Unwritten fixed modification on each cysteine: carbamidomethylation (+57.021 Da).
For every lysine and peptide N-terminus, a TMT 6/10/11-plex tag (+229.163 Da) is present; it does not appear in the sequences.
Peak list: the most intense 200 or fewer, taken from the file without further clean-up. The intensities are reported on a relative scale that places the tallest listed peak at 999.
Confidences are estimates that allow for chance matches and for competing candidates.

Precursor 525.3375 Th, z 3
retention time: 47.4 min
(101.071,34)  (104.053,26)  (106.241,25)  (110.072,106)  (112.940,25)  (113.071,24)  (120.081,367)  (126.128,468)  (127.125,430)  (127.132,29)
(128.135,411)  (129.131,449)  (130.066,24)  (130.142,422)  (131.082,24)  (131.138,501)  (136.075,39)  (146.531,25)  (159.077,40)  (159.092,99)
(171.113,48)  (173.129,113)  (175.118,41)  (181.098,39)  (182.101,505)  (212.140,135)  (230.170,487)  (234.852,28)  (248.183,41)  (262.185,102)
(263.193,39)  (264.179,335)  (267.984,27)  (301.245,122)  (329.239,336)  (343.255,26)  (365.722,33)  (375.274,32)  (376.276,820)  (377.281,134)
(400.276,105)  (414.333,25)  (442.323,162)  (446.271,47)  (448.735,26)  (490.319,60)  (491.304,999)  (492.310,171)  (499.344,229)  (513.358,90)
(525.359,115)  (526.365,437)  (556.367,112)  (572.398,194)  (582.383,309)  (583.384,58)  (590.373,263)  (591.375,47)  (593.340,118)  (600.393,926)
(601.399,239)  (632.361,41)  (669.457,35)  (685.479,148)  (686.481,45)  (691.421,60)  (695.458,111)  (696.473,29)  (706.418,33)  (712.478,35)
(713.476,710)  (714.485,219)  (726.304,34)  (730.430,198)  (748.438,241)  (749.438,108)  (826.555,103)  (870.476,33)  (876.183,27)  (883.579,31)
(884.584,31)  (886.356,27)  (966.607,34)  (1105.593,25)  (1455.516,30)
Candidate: VIGTLLGTVDK
Est. probability: 0.99
Mass error: +3.2 ppm
Matched intensity: 73%
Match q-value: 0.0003
From protein: Eukaryotic translation initiation factor 3 subunit F (EIF3F, O00303)
Residues: 116-126
Organism: Homo sapiens
Neutral mass: 1572.991 Da
Residues whose order the peaks leave open: none
Explained peaks:
y1 376.276
y2 491.304
y3 590.373
y4 691.421
y5 748.438
b1 329.239
b2 442.323
b3 499.344
b4 600.393
b5 713.476
b6 826.555
b7 883.579
y5-H2O 730.430
y5-H2O++ 365.722
b4-H2O 582.383
a1 301.245
a2 414.333
a4 572.398
a5 685.479
int(GT-CO) 131.082
int(GT) 159.077
int(IG) 171.113
cleaved tag 230.170
reporter 126.128
reporter 127.125
reporter 127.132
reporter 128.135
reporter 129.131
reporter 130.142
reporter 131.138
y1 iso1 377.281
y2 iso1 492.310
b4-H2O iso1 583.384
y3 iso1 591.375
b4 iso1 601.399
a5 iso1 686.481
b5 iso1 714.485
y5 iso1 749.438
b7 iso1 884.584

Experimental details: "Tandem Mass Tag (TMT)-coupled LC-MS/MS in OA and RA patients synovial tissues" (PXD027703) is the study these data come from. In terms of species, the sample is from Homo sapiens. Sample details: run type: fraction series; material: synovial tissue; mixed groups: rheumatoid arthritis pools and osteoarthritis pools; extract: high pH reversed-phase peptide fraction. Protein digestion was performed with trypsin. The fragmentation method was HCD, and the measurements were made on Q Exactive.